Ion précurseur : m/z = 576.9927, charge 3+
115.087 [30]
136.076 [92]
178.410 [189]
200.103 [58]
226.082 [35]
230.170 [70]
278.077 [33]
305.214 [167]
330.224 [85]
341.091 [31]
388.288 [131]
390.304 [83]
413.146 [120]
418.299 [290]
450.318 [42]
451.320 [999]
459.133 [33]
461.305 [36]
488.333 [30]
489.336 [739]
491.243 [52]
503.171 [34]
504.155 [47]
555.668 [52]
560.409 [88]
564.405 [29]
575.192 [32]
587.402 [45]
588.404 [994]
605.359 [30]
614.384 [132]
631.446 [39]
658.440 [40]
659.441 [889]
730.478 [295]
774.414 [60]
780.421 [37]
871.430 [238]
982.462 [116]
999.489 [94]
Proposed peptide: (+304.21)-IAVAAQN(-17.03)C(+57.02)YK(+304.21)
Estimated probability: 0.70
Next best: (+304.21)-IAVAAQ(-17.03)NC(+57.02)YK(+304.21) [0.05]; other [0.25]
The doubt is over which residue is modified.
Observed mass: 1727.956 Da
Peaks accounted for for the leading candidate: 136.076 immonium Y; 200.103 int AQ; 226.082 int QN(-17.03); 305.214 tag ion; 390.304 a1; 418.299 b1; 451.320 y1; 489.336 b2; 560.409 a3; 588.404 b3; 614.384 y2; 631.446 a4; 659.441 b4; 730.478 b5; 774.414 y3; 871.430 y4; 982.462 y5-17; 999.489 y5

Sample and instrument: Material from Homo sapiens was analysed. Sample conditions: strain: HCT116; material: cell lysate; extract: soluble fraction after 48-58 °C heat gradient; multiplexed treatments: water control, O-acetyl-ADP-ribose, ADP-ribose, nicotinamide, NAD, AMP (1 mM each). Proteolysis was carried out with trypsin. MS/MS on Orbitrap Fusion Lumos, fragmentation by HCD.